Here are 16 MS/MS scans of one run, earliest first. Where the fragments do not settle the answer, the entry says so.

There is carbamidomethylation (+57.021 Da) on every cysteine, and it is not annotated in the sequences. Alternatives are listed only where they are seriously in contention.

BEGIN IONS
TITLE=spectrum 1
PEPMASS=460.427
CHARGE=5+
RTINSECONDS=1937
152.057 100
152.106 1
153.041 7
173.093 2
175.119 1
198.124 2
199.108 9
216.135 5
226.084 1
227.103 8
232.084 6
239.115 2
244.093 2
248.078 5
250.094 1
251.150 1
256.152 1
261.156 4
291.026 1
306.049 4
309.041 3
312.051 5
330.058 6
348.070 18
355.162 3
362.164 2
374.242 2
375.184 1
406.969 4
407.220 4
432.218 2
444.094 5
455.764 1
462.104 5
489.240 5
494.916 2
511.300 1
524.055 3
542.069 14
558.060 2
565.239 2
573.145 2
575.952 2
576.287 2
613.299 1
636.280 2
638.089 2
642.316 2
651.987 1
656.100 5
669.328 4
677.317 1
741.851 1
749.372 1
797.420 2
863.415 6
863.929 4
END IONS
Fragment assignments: y2 +NK (261.16), y3 +L (374.24), y4 +H (511.30), y4(2+) (256.15), y7 +NTA (797.42), y15(2+) (863.42), y15(3+) (575.95), y11-NH3(2+) (642.32), y13-NH3(2+) (741.85), y15(3+) M+1 (576.29)
Proposed sequence: MSKPEPEQAQTHHNTAHLNK
Certainty: high
Competing matches: none
Modified residues: none; Explained intensity: 8%; Source protein: ATPase, putative (SPO3089, Q5LNW4)

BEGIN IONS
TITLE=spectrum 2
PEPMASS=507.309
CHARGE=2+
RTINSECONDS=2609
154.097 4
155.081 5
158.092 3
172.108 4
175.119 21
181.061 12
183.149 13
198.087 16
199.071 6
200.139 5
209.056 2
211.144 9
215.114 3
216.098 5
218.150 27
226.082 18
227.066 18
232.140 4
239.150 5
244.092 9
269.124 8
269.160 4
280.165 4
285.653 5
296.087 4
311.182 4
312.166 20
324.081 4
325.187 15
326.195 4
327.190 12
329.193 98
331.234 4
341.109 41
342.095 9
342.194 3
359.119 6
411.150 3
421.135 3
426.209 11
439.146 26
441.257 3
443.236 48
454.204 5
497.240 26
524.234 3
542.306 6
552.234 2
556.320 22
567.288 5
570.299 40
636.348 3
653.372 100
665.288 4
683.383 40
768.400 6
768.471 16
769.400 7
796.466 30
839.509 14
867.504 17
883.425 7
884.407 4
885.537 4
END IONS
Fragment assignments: y2 +AK (218.15), y3 +L (331.23), b4 (441.26), b5 +E (570.30), b5(2+) (285.65), b6 +L (683.38), b6(2+) (342.19), b7 +L (796.47), b8 +A (867.50), y2-H2O (200.14), b2-NH3 (239.15), a5 (542.31), a7 (768.47), a8 (839.51)
Proposed sequence: VRANELLAK
Certainty: very high
Competing matches: none
Modified residues: none; Explained intensity: 24%; Source protein: ATP synthase gamma chain (atpG, Q5LNP0)
Probable second peptide in the scan: QDDPLNPGR, charge 2, m/z 506.25; its peaks: y1 (175.12), y2 (232.14), b2 (244.09), y3 (329.19), b3 (359.12), y4 (443.24), y5 (556.32), y6 (653.37), y7 (768.40), y8 (883.43)

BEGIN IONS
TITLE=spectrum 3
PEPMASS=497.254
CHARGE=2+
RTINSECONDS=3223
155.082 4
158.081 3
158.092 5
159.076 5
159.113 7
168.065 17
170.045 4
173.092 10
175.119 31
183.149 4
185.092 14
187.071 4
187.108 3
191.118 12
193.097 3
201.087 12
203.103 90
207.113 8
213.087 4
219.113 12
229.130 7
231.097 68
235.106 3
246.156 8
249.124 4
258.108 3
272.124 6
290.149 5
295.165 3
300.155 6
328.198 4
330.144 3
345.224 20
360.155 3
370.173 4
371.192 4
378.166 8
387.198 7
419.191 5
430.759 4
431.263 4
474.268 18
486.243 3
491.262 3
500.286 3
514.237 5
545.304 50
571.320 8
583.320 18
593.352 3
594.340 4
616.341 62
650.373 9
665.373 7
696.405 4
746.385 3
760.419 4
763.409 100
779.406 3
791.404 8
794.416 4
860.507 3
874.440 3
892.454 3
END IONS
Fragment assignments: y1 +R (175.12), y2 +A (246.16), y3 +V (345.22), y4 +E (474.27), y5 +A (545.30), y6 +A (616.34), y7 +F (763.41), y8 +E (892.45), b2 +TE (231.10), b3 +F (378.17), y1-NH3 (158.09), y2-NH3 (229.13), y3-NH3 (328.20), y7-NH3 (746.39), y8-H2O (874.44), b2-H2O (213.09), b3-H2O (360.16), a2 (203.10), internal-AE-CO (173.09), internal-FA-CO (191.12), internal-AE (201.09), internal-FA (219.11), internal-AAE (272.12), internal-FAA (290.15), internal-AEV (300.16), internal-AAEV (371.19), internal-EFAA (419.19)
Proposed sequence: TEFAAEVAR
Certainty: very high
Competing matches: none
Modified residues: none; Explained intensity: 74%; Source protein: Amidohydrolase family protein (SPO2468, Q5LQM0)

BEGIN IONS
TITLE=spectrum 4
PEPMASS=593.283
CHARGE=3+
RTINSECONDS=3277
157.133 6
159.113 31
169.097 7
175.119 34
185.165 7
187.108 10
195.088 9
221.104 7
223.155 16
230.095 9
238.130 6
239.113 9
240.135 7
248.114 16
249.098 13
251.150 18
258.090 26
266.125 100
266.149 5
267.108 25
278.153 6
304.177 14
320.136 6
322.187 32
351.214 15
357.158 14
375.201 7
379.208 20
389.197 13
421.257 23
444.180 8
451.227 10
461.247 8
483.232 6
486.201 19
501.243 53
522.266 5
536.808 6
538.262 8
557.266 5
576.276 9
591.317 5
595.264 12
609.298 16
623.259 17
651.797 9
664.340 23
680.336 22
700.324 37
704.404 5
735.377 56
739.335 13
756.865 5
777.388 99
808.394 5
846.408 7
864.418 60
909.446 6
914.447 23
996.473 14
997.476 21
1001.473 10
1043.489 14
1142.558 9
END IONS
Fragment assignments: y1 +R (175.12), y3 +AE (375.20), y4 +Y (538.26), y5 +A (609.30), y6 +A (680.34), y7 +P (777.39), y7(2+) (389.20), y8 +H (914.45), y9 +E (1043.49), y10 +V (1142.56), y11(2+) +C (651.80), y12(2+) +P (700.32), y13(2+) +L (756.87), b3 +AGH (266.13), b4 +L (379.21), b3-H2O (248.11), b11-H2O(2+) (576.28), a3 (238.13), a4 (351.21), internal-PA (169.10), internal-GH (195.09), internal-HL-CO (223.16), internal-PC-CO (230.10), internal-EH-CO (239.11), internal-PAA (240.14), internal-EH-H2O (249.10), internal-HL (251.15), internal-PC (258.09), internal-EH (267.11), internal-PCV (357.16), internal-PCVE (486.20), internal-PCVEH (623.26)
Proposed sequence: AGHLPCVEHPAAYAER
Certainty: very high
Competing matches: none
Modified residues: only the fixed ones; Explained intensity: 57%; Source protein: 3-oxoadipate enol-lactone hydrolase (catD, Q5LKE7)
Probable second peptide in the scan: ALHEAGADVFR, charge 2, m/z 593.30; its peaks: b3 (322.19), y3 (421.26), b4 (451.23), b5 (522.27), y6 (664.34), y7 (735.38), b9 (864.42), y9 (1001.47)

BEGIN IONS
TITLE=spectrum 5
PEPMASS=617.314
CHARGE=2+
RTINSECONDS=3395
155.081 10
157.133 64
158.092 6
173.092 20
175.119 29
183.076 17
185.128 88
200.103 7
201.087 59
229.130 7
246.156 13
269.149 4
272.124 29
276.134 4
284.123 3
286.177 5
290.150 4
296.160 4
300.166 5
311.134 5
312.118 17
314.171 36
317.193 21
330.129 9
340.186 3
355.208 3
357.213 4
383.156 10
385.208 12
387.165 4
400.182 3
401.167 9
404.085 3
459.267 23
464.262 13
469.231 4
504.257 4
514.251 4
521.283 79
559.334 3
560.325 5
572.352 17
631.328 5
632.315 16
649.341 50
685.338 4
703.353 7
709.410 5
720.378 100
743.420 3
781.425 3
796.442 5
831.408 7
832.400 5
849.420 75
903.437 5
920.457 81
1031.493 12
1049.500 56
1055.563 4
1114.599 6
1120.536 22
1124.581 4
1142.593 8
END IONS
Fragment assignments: y1 +R (175.12), y2 +A (246.16), y3 +A (317.19), y4 +F (464.26), y5 +G (521.28), y6 +Q (649.34), y7 +A (720.38), y8 +E (849.42), y9 +A (920.46), y10 +E (1049.50), y11 +A (1120.54), b2 +LA (185.13), b3 +E (314.17), b4 +A (385.21), b5 +E (514.25), y1-NH3 (158.09), y2-NH3 (229.13), y3-NH3 (300.17), y5-NH3 (504.26), y6-NH3 (632.32), y7-NH3 (703.35), y8-H2O (831.41), y8-NH3 (832.40), y9-NH3 (903.44), y10-H2O (1031.49), b3-H2O (296.16), a2 (157.13), a3 (286.18), a4 (357.21), internal-AE-CO (173.09), internal-AE-H2O (183.08), internal-AQ (200.10), internal-AE (201.09), internal-AEA (272.12), internal-GFA (276.13), internal-FAA (290.15), internal-EAE-H2O (312.12), internal-EAE (330.13), internal-AEAQ (400.18), internal-AEAE (401.17)
Proposed sequence: LAEAEAQGFAAR
Certainty: very high
Competing matches: none
Modified residues: none; Explained intensity: 87%; Source protein: Xanthine dehydrogenase family protein, large subunit (SPO3019, Q5LP33)

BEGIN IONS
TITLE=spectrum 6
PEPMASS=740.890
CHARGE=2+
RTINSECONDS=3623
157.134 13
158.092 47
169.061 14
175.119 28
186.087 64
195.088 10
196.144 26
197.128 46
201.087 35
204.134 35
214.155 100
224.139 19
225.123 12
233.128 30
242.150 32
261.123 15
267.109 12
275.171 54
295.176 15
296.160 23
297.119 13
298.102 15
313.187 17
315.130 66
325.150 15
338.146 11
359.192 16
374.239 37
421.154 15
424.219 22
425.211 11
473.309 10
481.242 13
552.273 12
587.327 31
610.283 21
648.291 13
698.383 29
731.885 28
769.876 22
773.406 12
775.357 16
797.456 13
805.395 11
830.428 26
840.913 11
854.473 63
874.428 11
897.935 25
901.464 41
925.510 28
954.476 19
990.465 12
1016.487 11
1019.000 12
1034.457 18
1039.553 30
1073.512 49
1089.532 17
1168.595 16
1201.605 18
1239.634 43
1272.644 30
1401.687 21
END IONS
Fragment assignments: y1 +R (175.12), y1-NH3 (158.09), b12-H2O(2+) (587.33), precursor-H2O(2+) (731.89)
Proposed sequence: VIGHTDEGGVILDR
Certainty: low
Competing matches: none
Probable second peptide in the scan: NAEINAAHEAKGDAGWGNQIR, charge 3, m/z 741.36; its peaks: b2 (186.09), b3 (315.13), y6 (773.41), y7 (830.43), y8 (901.46), y9 (1016.49), y10 (1073.51), y11 (1201.61), y12 (1272.64), y13 (1401.69)

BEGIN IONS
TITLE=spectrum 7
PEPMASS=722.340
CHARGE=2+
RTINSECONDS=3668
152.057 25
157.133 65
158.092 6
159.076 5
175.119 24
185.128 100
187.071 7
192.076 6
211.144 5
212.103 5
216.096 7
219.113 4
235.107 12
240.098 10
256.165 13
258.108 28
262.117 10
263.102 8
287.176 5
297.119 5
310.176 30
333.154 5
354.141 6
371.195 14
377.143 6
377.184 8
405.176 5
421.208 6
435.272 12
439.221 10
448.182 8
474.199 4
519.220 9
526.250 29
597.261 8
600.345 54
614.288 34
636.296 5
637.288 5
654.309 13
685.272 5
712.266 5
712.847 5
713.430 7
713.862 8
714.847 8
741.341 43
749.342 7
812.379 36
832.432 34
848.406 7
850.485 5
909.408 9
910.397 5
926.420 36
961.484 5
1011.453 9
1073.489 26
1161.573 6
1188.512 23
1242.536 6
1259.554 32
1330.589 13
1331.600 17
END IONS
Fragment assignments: y2 +YK (310.18), y3 +E (439.22), y4 +S (526.25), y5 +Q (654.31), y6 +S (741.34), y7 +A (812.38), y8 +N (926.42), y9 +F (1073.49), y10 +D (1188.51), y11 +A (1259.55), y12 +A (1330.59), b2 +IA (185.13), b3 +A (256.17), b4 +D (371.20), y3-H2O (421.21), y5-H2O (636.30), y5-NH3 (637.29), y11-NH3 (1242.54), b6-H2O (614.29), a2 (157.13), internal-AS (159.08), internal-AD (187.07), internal-SQ (216.10), internal-DF-CO (235.11), internal-AAD (258.11), internal-FN (262.12), internal-DF (263.10), internal-FNA (333.15), internal-DFN (377.14), internal-AADF (405.18), internal-ADFN (448.18), y12 M+1 (1331.60)
Proposed sequence: IAADFNASQSEYK
Certainty: very high
Competing matches: none
Modified residues: none; Explained intensity: 67%; Source protein: sn-glycerol-3-phosphate-binding periplasmic protein UgpB (ugpB, Q5LX31)

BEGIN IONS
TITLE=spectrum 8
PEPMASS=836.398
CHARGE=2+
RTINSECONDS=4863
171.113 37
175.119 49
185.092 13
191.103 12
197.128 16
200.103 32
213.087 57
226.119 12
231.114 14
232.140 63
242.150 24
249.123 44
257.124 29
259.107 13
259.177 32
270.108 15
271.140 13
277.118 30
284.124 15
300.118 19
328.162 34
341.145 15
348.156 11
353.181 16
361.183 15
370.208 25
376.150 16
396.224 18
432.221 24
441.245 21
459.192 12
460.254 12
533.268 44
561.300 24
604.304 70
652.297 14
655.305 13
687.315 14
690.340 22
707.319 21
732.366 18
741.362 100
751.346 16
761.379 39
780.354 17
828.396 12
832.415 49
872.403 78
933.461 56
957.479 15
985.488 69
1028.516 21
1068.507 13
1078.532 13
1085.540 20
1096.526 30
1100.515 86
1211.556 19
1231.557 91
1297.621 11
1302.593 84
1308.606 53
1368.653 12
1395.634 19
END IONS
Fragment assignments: y1 +R (175.12), y2 +G (232.14), y3 +E (361.18), y4 +A (432.22), y5 +T (533.27), y6 +A (604.30), y7 +H (741.36), y8 +M (872.40), y9 +L (985.49), y10 +D (1100.52), y11 +M (1231.56), y12 +A (1302.59), y14(2+) +AQ (751.35), b2 +LG (171.11), b3 +A (242.15), b4 +Q (370.21), b5 +A (441.25), b7 +MD (687.32), y13-NH3(2+) (707.32), b4-NH3 (353.18), internal-AQ (200.10), internal-GAQ (257.12), internal-AQA (271.14), internal-GAQA (328.16)
Proposed sequence: LGAQAMDLMHATAEGR
Certainty: very high
Competing matches: none
Modified residues: none; Explained intensity: 55%; Source protein: Phosphoribosylamine--glycine ligase (purD, Q5LTR8)

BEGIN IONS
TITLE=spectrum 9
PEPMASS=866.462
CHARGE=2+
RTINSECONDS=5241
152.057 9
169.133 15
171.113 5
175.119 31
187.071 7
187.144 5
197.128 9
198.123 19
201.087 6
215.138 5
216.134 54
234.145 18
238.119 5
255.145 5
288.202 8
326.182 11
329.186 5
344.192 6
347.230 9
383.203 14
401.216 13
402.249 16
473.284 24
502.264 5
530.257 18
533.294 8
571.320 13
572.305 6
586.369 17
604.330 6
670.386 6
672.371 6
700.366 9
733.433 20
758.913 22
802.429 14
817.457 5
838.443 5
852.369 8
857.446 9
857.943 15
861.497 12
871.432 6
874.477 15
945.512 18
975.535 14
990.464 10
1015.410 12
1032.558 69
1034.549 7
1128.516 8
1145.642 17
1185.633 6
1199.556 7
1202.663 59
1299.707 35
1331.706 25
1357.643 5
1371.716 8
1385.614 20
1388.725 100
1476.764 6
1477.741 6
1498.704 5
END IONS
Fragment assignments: y1 +R (175.12), y2 +I (288.20), y3 +N (402.25), y4 +A (473.28), y5 +L (586.37), y6 +F (733.43), y7 +Q (861.50), y8 +N (975.54), y9 +G (1032.56), y10 +L (1145.64), y11 +G (1202.66), y12 +E (1331.71), y13 +G (1388.73), y14(2+) +K (758.91), y15(2+) +S (802.43), b4 (344.19), b5 +G (401.22), b6 +E (530.26), b8 +GL (700.37), b10 +GN (871.43), y11-NH3 (1185.63), y13-NH3 (1371.72), b4-H2O (326.18), b5-H2O (383.20), a6 (502.26), a8 (672.37), precursor-H2O(2+) (857.45), precursor-NH3(2+) (857.94), internal-GL (171.11), internal-GE (187.07), internal-SK-H2O (198.12), internal-SK (216.13)
Proposed sequence: GASKGEGLGNQFLANIR
Certainty: very high
Competing matches: none
Modified residues: none; Explained intensity: 69%; Source protein: Ribosome-binding ATPase YchF (ychF, Q5LV85)

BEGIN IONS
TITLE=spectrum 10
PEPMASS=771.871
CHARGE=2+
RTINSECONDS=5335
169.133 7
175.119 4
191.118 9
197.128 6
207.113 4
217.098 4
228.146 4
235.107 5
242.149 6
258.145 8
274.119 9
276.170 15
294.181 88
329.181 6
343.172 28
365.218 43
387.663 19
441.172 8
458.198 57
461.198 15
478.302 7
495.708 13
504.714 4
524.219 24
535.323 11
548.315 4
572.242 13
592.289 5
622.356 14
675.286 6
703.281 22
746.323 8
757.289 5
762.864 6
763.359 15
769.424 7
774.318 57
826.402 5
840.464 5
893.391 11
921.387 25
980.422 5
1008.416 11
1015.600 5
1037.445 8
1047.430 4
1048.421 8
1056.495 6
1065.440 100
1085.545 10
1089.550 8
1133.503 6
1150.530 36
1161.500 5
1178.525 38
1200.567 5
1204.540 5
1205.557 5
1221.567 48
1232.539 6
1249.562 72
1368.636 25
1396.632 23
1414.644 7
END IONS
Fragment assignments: y2 +FK (294.18), y3 +A (365.22), y4 +L (478.30), y5 +G (535.32), y6 +S (622.36), y7 +F (769.42), y8 +A (840.46), y10 +NM (1085.55), y11 +D (1200.57), b2 +RA (228.15), b3 +D (343.17), b4 +D (458.20), b5 +N (572.24), b6 +M (703.28), b7 +A (774.32), b7(2+) (387.66), b8 +F (921.39), b8(2+) (461.20), b9 +S (1008.42), b9(2+) (504.71), b10 +G (1065.44), b11 +L (1178.53), b12 +A (1249.56), b13 +F (1396.63), y2-H2O (276.17), y13-H2O (1368.64), b4-NH3 (441.17), b7-NH3 (757.29), b9-H2O(2+) (495.71), b10-H2O (1047.43), b10-NH3 (1048.42), b10-H2O(2+) (524.22), b11-NH3 (1161.50), b12-NH3 (1232.54), a6 (675.29), a7 (746.32), a8 (893.39), a9 (980.42), a10 (1037.45), a11 (1150.53), a12 (1221.57), precursor-H2O(2+) (762.86), precursor-NH3(2+) (763.36), internal-FS-CO (207.11), internal-FS-H2O (217.10), internal-FS (235.11), internal-GLA (242.15), internal-SGL (258.15), internal-SGLA (329.18)
Proposed sequence: RADDNMAFSGLAFK
Certainty: very high
Competing matches: none
Modified residues: none; Explained intensity: 92%; Source protein: Elongation factor G (fusA, Q5LMR4)

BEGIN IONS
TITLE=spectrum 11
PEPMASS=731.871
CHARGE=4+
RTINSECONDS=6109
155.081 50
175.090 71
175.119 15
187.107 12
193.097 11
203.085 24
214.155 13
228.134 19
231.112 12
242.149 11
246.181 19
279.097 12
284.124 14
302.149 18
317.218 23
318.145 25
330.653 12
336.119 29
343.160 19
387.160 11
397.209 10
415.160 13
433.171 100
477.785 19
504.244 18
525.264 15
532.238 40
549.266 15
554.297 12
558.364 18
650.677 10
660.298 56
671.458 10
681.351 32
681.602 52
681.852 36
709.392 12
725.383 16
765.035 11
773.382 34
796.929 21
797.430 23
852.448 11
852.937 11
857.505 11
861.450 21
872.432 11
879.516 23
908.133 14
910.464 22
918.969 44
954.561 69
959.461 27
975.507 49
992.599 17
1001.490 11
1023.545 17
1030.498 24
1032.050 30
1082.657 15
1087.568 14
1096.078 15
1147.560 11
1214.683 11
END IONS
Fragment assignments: y2 +VK (246.18), y3 +A (317.22), y6 +GAI (558.36), y9 +GEL (857.51), y10 +P (954.56), y10(2+) (477.79), y11 +K (1082.66), y16(2+) (796.93), y17(2+) +E (861.45), y18(2+) +D (918.97), y19(2+) +L (975.51), y19(3+) (650.68), y20(2+) +I (1032.05), y21(2+) +Q (1096.08), y26(3+) (908.13), y26(4+) (681.35), b2 +AM (203.09), y17-H2O(2+) (852.45), y17-NH3(2+) (852.94), y20-NH3(2+) (1023.55), y21-NH3(2+) (1087.57), a2 (175.09), internal-LGA (242.15), internal-PGE (284.12), internal-PGY (318.15), internal-GYD (336.12), internal-DVQ (343.16), internal-PGEL (397.21), internal-PGYD (433.17), internal-PGELGA (525.26), internal-PGYDV (532.24), internal-PGYDVQ (660.30), y26(4+) M+1 (681.60), y26(4+) M+2 (681.85), y16(2+) M+1 (797.43)
Proposed sequence: AMPGYDVQILDEGGHQMKPGELGAIAVK
Certainty: high
Competing matches: none
Modified residues: none; Explained intensity: 67%; Source protein: Propionate--CoA ligase (prpE, Q5LPB4)

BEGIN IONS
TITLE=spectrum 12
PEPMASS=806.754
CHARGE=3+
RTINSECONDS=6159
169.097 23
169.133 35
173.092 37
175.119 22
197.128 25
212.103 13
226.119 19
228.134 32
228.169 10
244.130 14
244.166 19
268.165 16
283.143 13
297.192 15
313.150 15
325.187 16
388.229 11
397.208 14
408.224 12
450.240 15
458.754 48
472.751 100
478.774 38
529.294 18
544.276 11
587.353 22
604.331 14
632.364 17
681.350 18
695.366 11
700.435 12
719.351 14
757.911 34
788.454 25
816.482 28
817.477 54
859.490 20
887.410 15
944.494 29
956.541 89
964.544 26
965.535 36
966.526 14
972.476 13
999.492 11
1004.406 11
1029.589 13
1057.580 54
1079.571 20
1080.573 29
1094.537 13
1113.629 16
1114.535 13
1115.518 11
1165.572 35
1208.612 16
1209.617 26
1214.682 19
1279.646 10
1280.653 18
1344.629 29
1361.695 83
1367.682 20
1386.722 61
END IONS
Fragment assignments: y5 (604.33), y6 +D (719.35), y9 +EFV (1094.54), y10 +A (1165.57), y12 +PV (1361.70), y12(2+) (681.35), b9 (944.49), b9(2+) (472.75), b10 +I (1057.58), b10(2+) (529.29), b2-NH3 (169.10), a10 (1029.59), internal-GPA (226.12), internal-PVA (268.17), internal-PVAE (397.21), internal-PVAEF (544.28)
Proposed sequence: KGPAPENLHIPVAEFVDENTIK
Certainty: high
Competing matches: none
Modified residues: none; Explained intensity: 30%; Source protein: Ubiquinol-cytochrome c reductase iron-sulfur subunit (petA, Q5LX56)
Probable second peptide in the scan: LNLGYSHDVDFTVPAGVTVSTPK, charge 3, m/z 806.41; its peaks: b2 (228.13), y2 (244.17), y6 (632.36), y8 (788.45), y9 (859.49), y10 (956.54), b9 (999.49)

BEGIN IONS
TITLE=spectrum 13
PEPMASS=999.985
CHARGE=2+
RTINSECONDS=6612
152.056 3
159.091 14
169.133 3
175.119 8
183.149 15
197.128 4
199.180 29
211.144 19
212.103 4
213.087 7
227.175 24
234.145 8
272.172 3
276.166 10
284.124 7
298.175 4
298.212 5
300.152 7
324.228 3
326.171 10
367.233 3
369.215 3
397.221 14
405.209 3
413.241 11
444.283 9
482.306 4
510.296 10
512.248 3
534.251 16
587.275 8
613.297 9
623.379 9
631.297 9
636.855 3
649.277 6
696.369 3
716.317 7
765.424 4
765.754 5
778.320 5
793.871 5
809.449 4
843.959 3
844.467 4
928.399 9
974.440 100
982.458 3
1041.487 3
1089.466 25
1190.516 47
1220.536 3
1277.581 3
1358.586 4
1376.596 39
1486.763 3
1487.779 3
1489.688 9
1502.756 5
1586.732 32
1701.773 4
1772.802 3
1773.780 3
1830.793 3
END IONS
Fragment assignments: y1 +R (175.12), y2 +T (276.17), y3 +E (405.21), y4 +E (534.25), y5 +D (649.28), y6 +E (778.32), y8 +PV (974.44), y9 +D (1089.47), y10 +T (1190.52), y11 +W (1376.60), y12 +L (1489.69), y13 +P (1586.73), y13(2+) (793.87), y14 +D (1701.77), y15 +A (1772.80), b2 +LL (227.18), b3 +A (298.21), b4 +D (413.24), b5 +P (510.30), b6 +L (623.38), b7 +W (809.45), y11-H2O (1358.59), a2 (199.18), internal-PV-CO (169.13), internal-PL-CO (183.15), internal-PV (197.13), internal-PL (211.14), internal-DP (213.09), internal-ADP (284.12), internal-DPL (326.17), internal-PLW (397.22), internal-DPLW (512.25), internal-PLWTD (613.30), imm(W) (159.09)
Proposed sequence: LLADPLWTDPVEDEETR
Certainty: very high
Competing matches: none
Modified residues: none; Explained intensity: 79%; Source protein: ATP-dependent RNA helicase, DEAD/DEAH box family (SPO3833, Q5LLT8)

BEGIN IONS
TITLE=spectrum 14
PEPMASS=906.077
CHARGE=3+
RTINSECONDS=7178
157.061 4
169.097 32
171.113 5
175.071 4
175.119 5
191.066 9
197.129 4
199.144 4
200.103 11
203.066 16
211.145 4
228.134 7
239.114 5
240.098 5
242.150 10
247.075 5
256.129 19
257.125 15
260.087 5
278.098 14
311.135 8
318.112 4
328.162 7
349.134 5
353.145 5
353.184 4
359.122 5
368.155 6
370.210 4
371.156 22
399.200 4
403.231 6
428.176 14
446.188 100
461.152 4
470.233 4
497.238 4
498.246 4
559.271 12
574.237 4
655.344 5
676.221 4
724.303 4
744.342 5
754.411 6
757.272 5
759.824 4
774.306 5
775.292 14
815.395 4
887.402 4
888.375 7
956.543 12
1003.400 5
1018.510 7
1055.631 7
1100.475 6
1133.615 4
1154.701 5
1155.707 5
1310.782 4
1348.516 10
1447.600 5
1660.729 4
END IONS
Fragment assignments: y2 +DG (191.07), y3 +S (278.10), y4 +A (349.13), y5 +P (446.19), y6 +L (559.27), b2 +MD (247.08), b3 +A (318.11), b8 (774.31), b9 +L (887.40), y3-H2O (260.09), y5-H2O (428.18), b8-NH3 (757.27), internal-VAA (242.15), internal-PAS (256.13), internal-PASD (371.16), internal-DSEE (461.15)
Proposed sequence: MDANGDAVLDSEEVAAAQEAGLLPASDG
Certainty: high
Competing matches: none
Modified residues: none; Explained intensity: 43%; Source protein: EF-hand domain-containing protein (KBY27_12970, A0A9Q3ZP59)

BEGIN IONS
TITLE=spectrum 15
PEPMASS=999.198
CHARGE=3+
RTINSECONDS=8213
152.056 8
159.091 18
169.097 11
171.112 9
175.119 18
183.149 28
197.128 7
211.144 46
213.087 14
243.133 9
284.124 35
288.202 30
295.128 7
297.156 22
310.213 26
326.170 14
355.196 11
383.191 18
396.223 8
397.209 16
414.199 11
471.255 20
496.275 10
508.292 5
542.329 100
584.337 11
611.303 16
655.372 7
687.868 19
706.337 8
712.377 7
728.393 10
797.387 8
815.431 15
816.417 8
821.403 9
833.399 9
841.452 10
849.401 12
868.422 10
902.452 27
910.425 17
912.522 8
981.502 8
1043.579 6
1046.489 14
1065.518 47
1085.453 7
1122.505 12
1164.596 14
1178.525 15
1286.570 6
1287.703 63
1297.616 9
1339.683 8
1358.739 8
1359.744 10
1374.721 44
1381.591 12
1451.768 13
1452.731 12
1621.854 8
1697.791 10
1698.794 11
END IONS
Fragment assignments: y5 (542.33), y7 +AD (728.39), y8 +S (815.43), y9 +S (902.45), y10 +Y (1065.52), y11 +V (1164.60), y13 +PL (1374.72), y13(2+) (687.87), b2 +VA (171.11), b16 (1621.85), internal-PAD (284.12), internal-PAQ (297.16), internal-VPL (310.21), internal-PADV (383.19), internal-PAQV (396.22), internal-PADVL (496.28), internal-PADVLD (611.30), imm(W) (159.09)
Proposed sequence: VAPADVLDWALKADGVPLVYSSADPAQVK
Certainty: high
Competing matches: none
Modified residues: none; Explained intensity: 42%; Source protein: 3-oxo-tetronate kinase (SPO2561, Q5LQD1)

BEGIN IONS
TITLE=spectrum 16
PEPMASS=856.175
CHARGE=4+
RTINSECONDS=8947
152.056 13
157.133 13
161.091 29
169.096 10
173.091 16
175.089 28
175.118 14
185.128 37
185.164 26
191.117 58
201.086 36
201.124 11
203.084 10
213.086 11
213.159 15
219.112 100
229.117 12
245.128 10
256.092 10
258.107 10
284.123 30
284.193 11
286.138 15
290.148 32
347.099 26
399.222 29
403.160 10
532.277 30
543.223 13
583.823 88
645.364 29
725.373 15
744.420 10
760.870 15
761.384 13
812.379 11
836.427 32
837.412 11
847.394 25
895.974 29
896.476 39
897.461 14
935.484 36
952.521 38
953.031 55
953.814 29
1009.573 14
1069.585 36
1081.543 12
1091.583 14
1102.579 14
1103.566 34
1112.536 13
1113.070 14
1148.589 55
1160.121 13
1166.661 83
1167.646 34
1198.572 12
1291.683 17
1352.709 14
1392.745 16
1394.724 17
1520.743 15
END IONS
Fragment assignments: y1 +R (175.12), y5 (532.28), y6 +L (645.36), y7 +V (744.42), y10 +PDL (1069.59), y11 +P (1166.66), y11(2+) (583.82), y13 +DA (1352.71), y21(2+) (1102.58), y27(3+) (953.81), b2 +FA (219.11), b3 +A (290.15), b17-H2O(2+) (847.39), a2 (191.12), internal-AEG (258.11), internal-PAD (284.12), internal-VLA (284.19), internal-ADC (347.10), internal-PADCV (543.22)
Proposed sequence: FAAEGSPADCVLAGLHDVMKDAPPDLVLSGVNR
Certainty: high
Competing matches: none
Modified residues: only the fixed ones; Explained intensity: 41%; Source protein: 5'-nucleotidase SurE (surE, Q5LQ08)

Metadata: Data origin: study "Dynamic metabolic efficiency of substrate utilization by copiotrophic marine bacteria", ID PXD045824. Organisms in this study: Alteromonas macleodii and Ruegeria pomeroyi DSS-3. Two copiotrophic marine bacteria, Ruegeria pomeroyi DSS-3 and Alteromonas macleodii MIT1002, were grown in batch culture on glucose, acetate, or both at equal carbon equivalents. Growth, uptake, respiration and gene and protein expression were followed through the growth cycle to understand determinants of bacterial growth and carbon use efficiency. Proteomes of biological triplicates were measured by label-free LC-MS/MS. For digestion, trypsin was used. Measured on Orbitrap Fusion.